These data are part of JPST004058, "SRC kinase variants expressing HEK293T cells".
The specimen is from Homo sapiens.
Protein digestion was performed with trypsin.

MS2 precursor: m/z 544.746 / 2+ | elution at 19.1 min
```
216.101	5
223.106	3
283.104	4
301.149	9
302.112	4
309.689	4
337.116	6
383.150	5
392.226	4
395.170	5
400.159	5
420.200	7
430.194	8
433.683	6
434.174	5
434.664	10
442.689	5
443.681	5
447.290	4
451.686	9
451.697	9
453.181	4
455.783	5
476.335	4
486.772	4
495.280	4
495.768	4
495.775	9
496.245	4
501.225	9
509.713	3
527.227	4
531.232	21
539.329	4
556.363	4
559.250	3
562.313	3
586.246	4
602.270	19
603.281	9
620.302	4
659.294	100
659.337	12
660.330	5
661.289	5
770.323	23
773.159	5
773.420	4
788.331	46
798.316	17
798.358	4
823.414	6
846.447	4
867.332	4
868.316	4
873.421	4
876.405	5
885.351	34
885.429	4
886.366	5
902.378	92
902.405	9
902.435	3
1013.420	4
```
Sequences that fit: {"SVNEGAY(+79.97)IR": "99%"}
Modified residues: phosphorylation on Y7 | Theoretical neutral mass: 1087.4699 Da | Explained intensity: 58% | Backbone bonds with an ion: 6 of 8 | Protein: Zinc finger and BTB domain-containing protein 11 (ZBTB11, O95625) | Residues: 511-519 | Organism: Homo sapiens | Precursor neutral mass: 1087.477 Da
Peak annotations: y5 659.29; y7 902.38; y6 788.33; y7-17 885.35; y6-18 770.32; y3 531.23; y4 602.27; y7^2 451.70; y8^2 501.23; b3 301.15; b4 430.19; y7-18^2 442.69